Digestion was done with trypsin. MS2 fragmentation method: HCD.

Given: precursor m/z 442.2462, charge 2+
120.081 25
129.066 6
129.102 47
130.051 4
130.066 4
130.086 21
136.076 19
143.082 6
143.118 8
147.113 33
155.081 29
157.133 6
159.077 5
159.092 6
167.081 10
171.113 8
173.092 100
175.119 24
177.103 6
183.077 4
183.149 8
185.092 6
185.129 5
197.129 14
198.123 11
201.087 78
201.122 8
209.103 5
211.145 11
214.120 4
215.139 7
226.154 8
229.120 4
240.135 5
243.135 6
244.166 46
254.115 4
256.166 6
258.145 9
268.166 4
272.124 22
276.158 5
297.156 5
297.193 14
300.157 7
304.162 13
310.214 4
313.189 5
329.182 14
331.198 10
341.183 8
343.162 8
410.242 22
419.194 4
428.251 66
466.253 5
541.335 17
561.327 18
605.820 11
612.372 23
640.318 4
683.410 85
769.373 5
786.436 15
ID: AEAALPSPK 0.99
PTMs: none; Cleavages seen: 7 of 8; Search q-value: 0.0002; Order taken from the database: A1-E2
Assigned peaks:
| m/z | ion |
|---|---|
| 129.102 | y1-H2O |
| 130.086 | y1-NH3 |
| 143.082 | int. AA |
| 147.113 | y1 |
| 157.133 | int. AL-CO |
| 167.081 | int. PS-H2O |
| 173.092 | a2 |
| 183.077 | b2-H2O |
| 183.149 | int. LP-CO |
| 185.092 | int. PS |
| 185.129 | int. AL |
| 201.087 | b2 |
| 211.145 | int. LP |
| 226.154 | y2-H2O |
| 244.166 | y2 |
| 254.115 | b3-H2O |
| 256.166 | int. AAL |
| 272.124 | b3 |
| 313.189 | y3-H2O |
| 331.198 | y3 |
| 343.162 | b4 |
| 410.242 | y4-H2O |
| 428.251 | y4 |
| 541.335 | y5 |
| 612.372 | y6 |
| 683.410 | y7 |